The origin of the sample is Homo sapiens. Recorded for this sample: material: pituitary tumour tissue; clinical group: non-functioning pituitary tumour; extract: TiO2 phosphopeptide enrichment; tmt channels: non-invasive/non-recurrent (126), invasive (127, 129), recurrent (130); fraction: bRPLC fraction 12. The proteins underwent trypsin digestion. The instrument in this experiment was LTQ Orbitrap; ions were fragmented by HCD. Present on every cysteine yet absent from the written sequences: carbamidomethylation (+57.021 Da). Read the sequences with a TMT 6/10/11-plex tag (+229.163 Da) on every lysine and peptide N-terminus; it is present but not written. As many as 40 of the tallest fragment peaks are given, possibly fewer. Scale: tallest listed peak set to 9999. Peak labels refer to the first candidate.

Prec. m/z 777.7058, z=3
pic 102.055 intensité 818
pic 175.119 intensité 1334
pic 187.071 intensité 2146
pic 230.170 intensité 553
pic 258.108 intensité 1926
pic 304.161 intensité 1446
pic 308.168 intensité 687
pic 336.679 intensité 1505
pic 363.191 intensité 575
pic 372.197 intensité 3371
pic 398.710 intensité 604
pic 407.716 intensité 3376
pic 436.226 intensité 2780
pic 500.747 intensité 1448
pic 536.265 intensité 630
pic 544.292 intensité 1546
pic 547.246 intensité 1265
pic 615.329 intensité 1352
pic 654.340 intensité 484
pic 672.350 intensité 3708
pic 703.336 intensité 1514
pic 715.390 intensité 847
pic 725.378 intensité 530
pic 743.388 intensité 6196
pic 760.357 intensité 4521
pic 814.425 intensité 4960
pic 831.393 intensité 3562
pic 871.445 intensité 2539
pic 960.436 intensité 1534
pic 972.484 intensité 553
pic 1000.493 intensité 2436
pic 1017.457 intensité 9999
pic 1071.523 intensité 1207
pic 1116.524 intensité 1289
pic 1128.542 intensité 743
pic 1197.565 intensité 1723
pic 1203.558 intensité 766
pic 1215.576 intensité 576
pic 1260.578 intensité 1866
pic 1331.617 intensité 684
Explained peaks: 175.12 [y1+]; 304.16 [y2+]; 547.25 [y4+]; 703.34 [y6+]; 760.36 [y7+]; 831.39 [y8+]; 960.44 [y9+]; 1017.46 [y10+]; 1116.52 [y11+]; 1203.56 [y12+]; 1260.58 [y13+]; 1331.62 [y14+]; 544.29 [b4+]; 615.33 [b5+]; 672.35 [b6+]; 743.39 [b7+]; 814.43 [b8+]; 871.45 [b9+]; 1000.49 [b10+]; 1071.52 [b11+]; 1128.54 [b12+]; 1215.58 [b13+]; 654.34 [b6-H2O+]; 725.38 [b7-H2O+]; 1197.57 [b13-H2O+]; 715.39 [a7+]; 187.07 [internal GE]; 258.11 [internal AGE]; 102.06 [Imm-E]; 230.17 [whole tag]
Putative peptide: GAGEAGAAGEAGSVGEAGGVNEER - 0.99
PTMs: only the fixed ones
Error: +0.8 ppm
Cleavages seen: 18 of 23
Neutral mass: 2330.096 Da
Residues the ladder does not order: G1-E4, G19-V20, N21-E22